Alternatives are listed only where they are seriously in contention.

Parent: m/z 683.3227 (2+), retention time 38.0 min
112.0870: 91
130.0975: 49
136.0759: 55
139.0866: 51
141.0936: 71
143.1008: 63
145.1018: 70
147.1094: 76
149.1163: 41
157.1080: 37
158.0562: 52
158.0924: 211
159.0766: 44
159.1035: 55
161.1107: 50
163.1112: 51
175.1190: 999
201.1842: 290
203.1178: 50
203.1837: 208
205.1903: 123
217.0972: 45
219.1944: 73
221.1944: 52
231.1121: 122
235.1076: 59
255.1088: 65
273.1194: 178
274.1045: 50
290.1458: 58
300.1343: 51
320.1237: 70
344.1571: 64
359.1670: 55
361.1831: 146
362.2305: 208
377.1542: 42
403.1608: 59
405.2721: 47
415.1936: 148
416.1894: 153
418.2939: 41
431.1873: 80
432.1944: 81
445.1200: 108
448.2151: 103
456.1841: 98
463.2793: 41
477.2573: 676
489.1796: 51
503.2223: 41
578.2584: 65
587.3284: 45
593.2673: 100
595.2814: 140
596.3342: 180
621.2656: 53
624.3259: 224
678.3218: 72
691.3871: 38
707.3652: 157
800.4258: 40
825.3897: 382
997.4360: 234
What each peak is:
immonium R-NH3 112.0870
y1-H2O 157.1080
y1-NH3 158.0924
internal SA 159.0766
y1 175.1190
internal FS-H2O 217.0972
internal FS 235.1076
y2-NH3 273.1194
internal SAD 274.1045
y2 290.1458
y3-NH3 344.1571
y3 361.1831
b1 362.2305
y4-NH3 431.1873
y4 448.2151
b2 477.2573
y5-NH3 578.2584
y5 595.2814
a3 596.3342
b3 624.3259
y6-CH4SO 678.3218
b4-CH4SO 707.3652
y7-CH4SO 825.3897
Peptide: [iTRAQ8plex]-GDFM[Oxidation]FSADR, probability 99%
Modifications: an iTRAQ 8-plex tag on the N-terminus and oxidation on M4; Monoisotopic mass: 1364.6338 Da; Error: -2.1 ppm; Matched intensity: 57%; Bonds covered: 8 of 8; Protein: Uracil phosphoribosyltransferase homolog (Uprt, A0A8I6G3Q5); Observed mass: 1364.631 Da

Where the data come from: The material is from Rattus rattus. Sample conditions: material: INS-1E insulinoma cells; strain: INS-1E. The digesting enzyme was trypsin. Instrument used: LTQ Orbitrap Velos. Fragmentation used: HCD.